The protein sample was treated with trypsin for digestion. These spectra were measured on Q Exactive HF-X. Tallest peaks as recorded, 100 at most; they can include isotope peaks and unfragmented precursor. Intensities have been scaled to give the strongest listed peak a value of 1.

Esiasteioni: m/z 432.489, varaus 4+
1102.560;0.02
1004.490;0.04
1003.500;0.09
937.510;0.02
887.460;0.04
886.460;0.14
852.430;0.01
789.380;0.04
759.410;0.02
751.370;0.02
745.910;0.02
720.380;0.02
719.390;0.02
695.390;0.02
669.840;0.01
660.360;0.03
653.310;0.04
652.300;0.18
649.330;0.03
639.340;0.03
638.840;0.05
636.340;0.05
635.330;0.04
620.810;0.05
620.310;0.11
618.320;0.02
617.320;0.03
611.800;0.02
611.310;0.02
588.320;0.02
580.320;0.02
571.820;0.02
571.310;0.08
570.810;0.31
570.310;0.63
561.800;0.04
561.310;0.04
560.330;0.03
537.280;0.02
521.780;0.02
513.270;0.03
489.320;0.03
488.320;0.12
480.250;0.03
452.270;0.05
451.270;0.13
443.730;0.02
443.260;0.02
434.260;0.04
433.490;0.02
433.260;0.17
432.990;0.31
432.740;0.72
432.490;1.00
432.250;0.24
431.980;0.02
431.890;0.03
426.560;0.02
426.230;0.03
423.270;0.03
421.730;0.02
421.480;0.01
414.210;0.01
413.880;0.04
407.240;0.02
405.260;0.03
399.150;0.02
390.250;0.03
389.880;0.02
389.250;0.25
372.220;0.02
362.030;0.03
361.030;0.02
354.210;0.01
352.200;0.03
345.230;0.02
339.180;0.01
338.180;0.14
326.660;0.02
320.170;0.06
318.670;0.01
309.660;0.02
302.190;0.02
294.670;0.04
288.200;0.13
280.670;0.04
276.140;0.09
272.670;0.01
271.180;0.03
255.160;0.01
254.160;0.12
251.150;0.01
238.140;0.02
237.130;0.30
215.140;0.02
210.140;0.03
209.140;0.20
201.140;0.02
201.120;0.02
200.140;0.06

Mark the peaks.
a2 = 209.140; internal-TL = 215.140; b2 = 237.130; internal-LH = 251.150; internal-PR = 254.160; y2-NH3 = 271.180; y2 = 288.200; b5++ = 294.670; b3-H2O = 320.170; b3 = 338.180; b3 isotope = 339.180; y3-NH3 = 372.220; y3 = 389.250; y3 isotope = 390.250; internal-PEGD = 399.150; b11+++ = 413.880; a4 = 423.270; y11+++ = 426.230; p++++ = 432.490; p++++ isotope = 432.740; p++++ 2nd isotope = 432.990; y8++ = 443.730; b4 = 451.270; b4 isotope = 452.270; y4 = 488.320; y4 isotope = 489.320; y9-NH3++ = 513.270; y9++ = 521.780; internal-PRPEG = 537.280; a5 = 560.330; y10-H2O++ = 561.310; y10-NH3++ = 561.800; y10++ = 570.310; y10++ isotope = 570.810; y10++ 2nd isotope = 571.310; b5 = 588.320; b11-H2O++ = 611.310; b11-NH3++ = 611.800; b11++ = 620.310; b11++ isotope = 620.810; y11++ = 638.840; y11++ isotope = 639.340; internal-PRPEGD = 652.300; y6 = 660.360; b12++ = 669.840; y12++ = 695.390; b13++ = 720.380; y13++ = 745.910; y8 = 886.460; y8 isotope = 887.460

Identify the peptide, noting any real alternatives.
HVTLHPRPEGDVTLR
Confidence: almost certain

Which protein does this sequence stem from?
Class I histocompatibility antigen, Non-RT1.A alpha-1 chain (RT1-Aw2, P15978), residues 212 to 226; it is shared, with other genes numbering 84.

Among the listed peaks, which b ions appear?
b2, b3, b4, b5, b11, b12 and b13.

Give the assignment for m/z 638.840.
Identity of m/z 638.840: y11++ - the last 11 residues (HPRPEGDVTLR), charge 2+.

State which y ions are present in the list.
y2, y3, y4, y6, y8, y9, y10, y11, y12 and y13.